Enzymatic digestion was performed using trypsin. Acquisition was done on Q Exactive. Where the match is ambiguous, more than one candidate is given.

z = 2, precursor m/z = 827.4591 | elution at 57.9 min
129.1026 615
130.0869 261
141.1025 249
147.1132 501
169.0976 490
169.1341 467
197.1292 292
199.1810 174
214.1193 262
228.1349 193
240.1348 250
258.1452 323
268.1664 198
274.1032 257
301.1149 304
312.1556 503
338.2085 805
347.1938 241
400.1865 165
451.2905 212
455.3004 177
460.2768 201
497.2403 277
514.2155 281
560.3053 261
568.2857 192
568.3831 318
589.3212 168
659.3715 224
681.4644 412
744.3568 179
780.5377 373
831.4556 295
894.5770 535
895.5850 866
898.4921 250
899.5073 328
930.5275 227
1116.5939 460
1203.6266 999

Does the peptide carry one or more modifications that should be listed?
Yes, list cyclisation to pyroglutamate on the N-terminus.

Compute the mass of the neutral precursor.
1652.904 Da, i.e. (m/z − 1.00728) × 2.

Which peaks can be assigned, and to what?
  129.1026 y1-H2O
  130.0869 y1-NH3
  147.1132 y1
  197.1292 a2
  258.1452 y2-H2O
  274.1032 internal SGE
  338.2085 b3
  347.1938 y3
  400.1865 internal GEVN
  451.2905 b4
  460.2768 y4
  589.3212 y5
  831.4556 y7
  930.5275 y8
  1116.5939 y10
  1203.6266 y11

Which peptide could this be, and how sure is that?
[Gln->pyro-Glu]-QILLSGEVNKELAEK (confidence 0.90); or [Gln->pyro-Glu]-QIILSGEVNKELAEK (confidence 0.10)
Mass alone cannot separate the I and L versions.

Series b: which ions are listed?
b3 and b4.

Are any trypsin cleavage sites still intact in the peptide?
1, after K10.